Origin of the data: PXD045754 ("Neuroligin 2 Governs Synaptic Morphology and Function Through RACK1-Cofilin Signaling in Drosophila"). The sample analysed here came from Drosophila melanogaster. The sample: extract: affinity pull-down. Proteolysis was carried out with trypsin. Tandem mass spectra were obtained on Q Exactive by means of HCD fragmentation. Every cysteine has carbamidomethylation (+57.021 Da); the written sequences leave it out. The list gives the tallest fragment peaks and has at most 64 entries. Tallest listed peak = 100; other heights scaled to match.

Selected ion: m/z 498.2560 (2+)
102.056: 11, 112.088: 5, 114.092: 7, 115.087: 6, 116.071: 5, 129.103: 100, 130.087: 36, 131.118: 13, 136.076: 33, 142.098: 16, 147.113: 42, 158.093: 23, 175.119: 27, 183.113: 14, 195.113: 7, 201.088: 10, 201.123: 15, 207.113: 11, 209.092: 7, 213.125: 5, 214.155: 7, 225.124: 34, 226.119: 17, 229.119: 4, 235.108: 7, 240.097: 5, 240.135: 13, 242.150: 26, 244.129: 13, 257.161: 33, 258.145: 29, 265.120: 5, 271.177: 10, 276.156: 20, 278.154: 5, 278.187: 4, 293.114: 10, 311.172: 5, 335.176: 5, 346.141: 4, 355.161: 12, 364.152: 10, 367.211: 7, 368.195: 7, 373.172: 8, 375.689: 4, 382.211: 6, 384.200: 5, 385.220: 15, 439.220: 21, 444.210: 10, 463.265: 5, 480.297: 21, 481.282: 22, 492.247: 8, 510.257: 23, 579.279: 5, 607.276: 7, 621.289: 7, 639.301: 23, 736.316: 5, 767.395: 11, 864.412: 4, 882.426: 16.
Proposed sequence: IDKEAYEK, probability 99%
Modified residues: none; Formula: C44H70N10O16; Calculated monoisotopic mass: 994.4971 Da; Error: +0.3 ppm; Cleavages seen: 7 of 7; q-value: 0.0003; Protein's organism: Drosophila melanogaster; Precursor neutral mass: 994.497 Da; Order taken from the database: none
Matched peaks: 147.11 y1 +K, 276.16 y2 +E, 439.22 y3 +Y, 510.26 y4 +A, 639.30 y5 +E, 767.40 y6 +K, 384.20 y6^2, 882.43 y7 +D, 229.12 b2 +ID, 129.10 y1-H2O, 130.09 y1-NH3, 258.15 y2-H2O, 492.25 y4-H2O, 621.29 y5-H2O, 375.69 y6-NH3^2, 864.41 y7-H2O, 201.12 a2, 346.14 int EAY-H2O, 355.16 int DKE-H2O, 364.15 int EAY, 373.17 int DKE, 444.21 int DKEA, 102.06 immonium E, 136.08 immonium Y